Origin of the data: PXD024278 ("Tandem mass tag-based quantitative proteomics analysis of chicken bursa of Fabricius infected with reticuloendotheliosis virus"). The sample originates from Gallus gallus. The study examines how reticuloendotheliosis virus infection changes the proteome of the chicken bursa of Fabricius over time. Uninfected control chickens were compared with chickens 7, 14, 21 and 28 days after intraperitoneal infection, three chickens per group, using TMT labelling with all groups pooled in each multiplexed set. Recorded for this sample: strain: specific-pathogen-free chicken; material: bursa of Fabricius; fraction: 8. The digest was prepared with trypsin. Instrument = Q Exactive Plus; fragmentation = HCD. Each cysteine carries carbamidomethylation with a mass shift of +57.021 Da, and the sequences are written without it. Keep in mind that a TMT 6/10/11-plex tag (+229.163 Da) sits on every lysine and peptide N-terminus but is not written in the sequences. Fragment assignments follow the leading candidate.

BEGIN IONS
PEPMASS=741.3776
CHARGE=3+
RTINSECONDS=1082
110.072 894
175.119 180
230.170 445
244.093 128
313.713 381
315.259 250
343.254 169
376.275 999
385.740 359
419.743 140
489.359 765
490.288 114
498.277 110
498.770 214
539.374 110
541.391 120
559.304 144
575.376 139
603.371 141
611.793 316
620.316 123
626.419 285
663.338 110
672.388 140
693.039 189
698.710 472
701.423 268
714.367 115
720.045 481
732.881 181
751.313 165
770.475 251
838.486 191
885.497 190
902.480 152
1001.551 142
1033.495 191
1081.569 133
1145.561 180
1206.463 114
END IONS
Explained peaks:
y1	376.28
imm. H	110.07
y2	489.36
precursor-CH4SO+++	720.05
intact tag	230.17
y3++	313.71
y5++	385.74
y3	626.42
y5	770.48
a1	315.26
y7-NH3++	498.77
y6	885.50
b1	343.25
b6-CH4SO	902.48
b3	603.37
a3	575.38
int DQ	244.09
y9-NH3++	620.32
b2	490.29
b3-CH4SO	539.37
y7-H2O++	498.28
Peptide: IM[Oxidation]IM[Oxidation]TDQDQDGSHIK (high)
Calculated monoisotopic mass: 2221.1124 Da | Error: -0.7 ppm | Explained intensity: 66% | Backbone bonds with an ion: 8 of 14 | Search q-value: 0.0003 | Order not fixed by the main ion series: M4-Q9, G11-S12